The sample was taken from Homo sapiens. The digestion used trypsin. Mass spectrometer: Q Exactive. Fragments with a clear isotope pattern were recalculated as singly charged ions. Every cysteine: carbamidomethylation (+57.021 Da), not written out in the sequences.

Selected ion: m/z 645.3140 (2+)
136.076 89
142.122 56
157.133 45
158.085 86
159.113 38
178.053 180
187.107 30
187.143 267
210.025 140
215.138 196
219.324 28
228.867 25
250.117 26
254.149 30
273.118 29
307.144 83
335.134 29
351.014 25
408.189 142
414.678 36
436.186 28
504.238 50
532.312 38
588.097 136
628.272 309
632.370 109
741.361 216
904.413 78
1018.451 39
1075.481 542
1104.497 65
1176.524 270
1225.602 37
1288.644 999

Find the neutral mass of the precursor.
Multiplying (m/z − 1.00728) by 2 gives a neutral mass of 1288.613 Da.

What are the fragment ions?
- y9, 1075.481
- y5, 628.272
- y10, 1176.524
- a2, 187.143
- y6, 741.361
- b2, 215.138
- y3, 408.189
- immonium Y, 136.076
- y2, 307.144
- y7, 904.413
- y8, 1018.451
- b3-H2O, 254.149
- internal TGN, 273.118
- internal GNY, 335.134

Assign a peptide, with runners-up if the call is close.
* ITGNYLGYTCK: 0.99

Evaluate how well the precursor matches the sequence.
theoretical_mz=645.3134; error=+1.0 ppm.

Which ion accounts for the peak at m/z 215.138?
The signal at m/z 215.138 is annotated b2: the first 2 residues (IT), charge 1+.